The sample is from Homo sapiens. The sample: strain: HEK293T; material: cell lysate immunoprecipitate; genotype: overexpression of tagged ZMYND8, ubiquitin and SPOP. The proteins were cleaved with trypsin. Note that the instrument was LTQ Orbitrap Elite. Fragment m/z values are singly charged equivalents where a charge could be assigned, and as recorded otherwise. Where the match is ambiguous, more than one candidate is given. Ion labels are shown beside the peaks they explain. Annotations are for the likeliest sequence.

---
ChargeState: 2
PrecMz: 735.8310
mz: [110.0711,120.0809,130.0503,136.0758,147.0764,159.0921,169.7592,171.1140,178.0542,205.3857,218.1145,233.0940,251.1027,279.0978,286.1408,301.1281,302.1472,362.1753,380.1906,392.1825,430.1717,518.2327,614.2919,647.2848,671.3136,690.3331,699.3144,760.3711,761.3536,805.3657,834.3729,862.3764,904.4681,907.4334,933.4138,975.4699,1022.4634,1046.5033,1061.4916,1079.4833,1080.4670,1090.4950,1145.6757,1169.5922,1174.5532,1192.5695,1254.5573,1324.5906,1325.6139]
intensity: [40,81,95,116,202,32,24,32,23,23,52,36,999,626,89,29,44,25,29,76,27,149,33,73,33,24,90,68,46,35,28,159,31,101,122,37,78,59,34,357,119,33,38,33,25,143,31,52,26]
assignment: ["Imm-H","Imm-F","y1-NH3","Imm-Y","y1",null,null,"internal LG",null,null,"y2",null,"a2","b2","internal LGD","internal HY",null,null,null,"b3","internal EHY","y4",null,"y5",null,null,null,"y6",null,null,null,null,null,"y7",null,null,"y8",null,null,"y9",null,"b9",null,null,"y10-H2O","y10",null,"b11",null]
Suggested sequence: DYLGDFIEHYAQ
Assignment confidence: very strong
Other candidates: none found
Modifications: none
Calculated monoisotopic mass: 1469.6463 Da
Precursor mass error: +0.8 ppm
Intensity explained: 74%
Cleavages seen: 10 of 11
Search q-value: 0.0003
Protein match: Transcriptional activator protein Pur-alpha (PURA, Q00577)
Species: Homo sapiens
Measured neutral mass: 1469.647 Da
Order not fixed by the main ion series: D1-Y2